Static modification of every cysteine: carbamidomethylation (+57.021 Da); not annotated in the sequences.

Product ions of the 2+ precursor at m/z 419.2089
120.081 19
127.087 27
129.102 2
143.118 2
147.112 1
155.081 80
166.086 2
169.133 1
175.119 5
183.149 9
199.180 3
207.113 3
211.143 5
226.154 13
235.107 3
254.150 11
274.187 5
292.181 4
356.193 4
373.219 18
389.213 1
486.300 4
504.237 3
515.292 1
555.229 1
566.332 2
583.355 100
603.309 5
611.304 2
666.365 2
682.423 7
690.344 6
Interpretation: FSVDDVR
Match confidence: 0.90
Alternatives: nothing close
PTMs: none
Molecular formula: C36H56N10O13
Explained intensity: 14%
Backbone bonds with an ion: 6 of 6
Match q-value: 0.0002
Precursor neutral mass: 836.403 Da
Peak labels:
120.081 19 F immonium
127.087 27 ?
129.102 2 ?
143.118 2 ?
147.112 1 ?
155.081 80 ?
166.086 2 ?
169.133 1 ?
175.119 5 y1
183.149 9 ?
199.180 3 ?
207.113 3 a2
211.143 5 ?
226.154 13 ?
235.107 3 b2
254.150 11 ?
274.187 5 y2
292.181 4 ?
356.193 4 ?
373.219 18 ?
389.213 1 y3
486.300 4 ?
504.237 3 y4
515.292 1 ?
555.229 1 ?
566.332 2 ?
583.355 100 ?
603.309 5 y5
611.304 2 ?
666.365 2 ?
682.423 7 ?
690.344 6 y6
Probable co-eluting peptide: GPVPLPTR (2+, m/z 418.75): 155.08 is b2; 254.15 is b3; 373.22 is y3; 486.30 is y4; 583.36 is y5; 682.42 is y6

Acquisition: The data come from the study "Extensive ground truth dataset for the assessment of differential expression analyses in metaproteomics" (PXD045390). The proteins underwent trypsin digestion. Acquisition: HCD on Orbitrap Exploris 480.